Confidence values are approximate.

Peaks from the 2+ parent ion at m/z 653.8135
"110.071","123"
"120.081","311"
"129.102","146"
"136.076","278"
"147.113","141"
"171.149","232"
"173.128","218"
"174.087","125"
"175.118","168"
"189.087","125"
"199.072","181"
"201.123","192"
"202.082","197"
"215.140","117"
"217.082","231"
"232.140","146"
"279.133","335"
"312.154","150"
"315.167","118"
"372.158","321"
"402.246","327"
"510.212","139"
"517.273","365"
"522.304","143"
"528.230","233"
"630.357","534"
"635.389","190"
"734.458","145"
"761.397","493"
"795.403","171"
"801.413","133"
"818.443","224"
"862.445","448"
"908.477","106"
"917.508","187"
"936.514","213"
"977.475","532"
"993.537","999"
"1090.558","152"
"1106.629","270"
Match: ESLDTMLDGLGR
P(correct): 90%
Competing matches: none in contention
Modifications: none
Chemical formula: C53H91N15O21S
Mass error: -8.4 ppm
Matched intensity: 46%
Source protein: COMM domain-containing protein (commd9, A0A8D3DEN9)
Protein positions: 173-184
Protein's organism: Scophthalmus maximus
Measured neutral mass: 1305.612 Da
Order not shown by the fragments: E1-S2, G9-L10
Ions assigned:
y1	175.118
y2	232.140
y4	402.246
y5	517.273
y6	630.357
y7	761.397
y8	862.445
y9	977.475
y10	1090.558
b2	217.082
b2-H2O	199.072
b3-H2O	312.154
b5-H2O	528.230
a2	189.087
internal-SL-CO	173.128
internal-SL	201.123

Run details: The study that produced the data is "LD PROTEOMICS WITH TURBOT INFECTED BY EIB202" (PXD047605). The material is from Scophthalmus maximus. The sample: material: liver lipid droplets; time: 48 hours post-injection; treatment: PBS injection (control). Protein digestion was performed with trypsin. Tandem mass spectra were obtained on Q Exactive HF by means of HCD fragmentation.